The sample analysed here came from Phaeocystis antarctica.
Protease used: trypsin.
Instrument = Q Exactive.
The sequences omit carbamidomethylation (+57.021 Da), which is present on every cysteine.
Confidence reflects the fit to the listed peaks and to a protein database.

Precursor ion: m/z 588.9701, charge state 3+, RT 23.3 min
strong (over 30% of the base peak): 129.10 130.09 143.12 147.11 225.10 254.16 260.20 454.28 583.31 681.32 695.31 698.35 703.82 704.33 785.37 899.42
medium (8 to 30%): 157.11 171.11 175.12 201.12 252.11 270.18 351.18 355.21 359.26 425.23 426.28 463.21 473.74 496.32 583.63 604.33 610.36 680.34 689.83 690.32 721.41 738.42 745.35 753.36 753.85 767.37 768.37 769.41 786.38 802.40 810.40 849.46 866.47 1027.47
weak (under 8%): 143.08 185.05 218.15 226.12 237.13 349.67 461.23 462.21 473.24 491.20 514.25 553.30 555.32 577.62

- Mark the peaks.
  y1 (147.11), y2 (260.20), y3 (359.26), y4 (496.32), y5 (610.36), y6 (738.42), y7 (866.47), b2 (254.16), b3 (355.21), b4 (454.28), b5 (583.31), b6 (698.35), b6^2 (349.67), b7 (785.37), b8 (899.42), b9 (1027.47), b9^2 (514.25), b12^2 (703.82), b13^2 (753.36), y1-H2O (129.10), y1-NH3 (130.09), y7-NH3 (849.46), y7-NH3^2 (425.23), b2-NH3 (237.13), b6-H2O (680.34), b6-NH3 (681.32), b7-H2O (767.37), b12-NH3^2 (695.31), a4 (426.28), a5 (555.32), TV internal (201.12), NH internal (252.11), NHV internal (351.18), b12^2 13C (704.33)

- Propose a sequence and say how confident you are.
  {"RPTVEDSNQQNHVLK": 0.99}

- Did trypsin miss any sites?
  It has none.

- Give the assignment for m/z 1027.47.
  m/z 1027.47 is assigned as b9, that is, the first 9 residues (RPTVEDSNQ), charge 1+.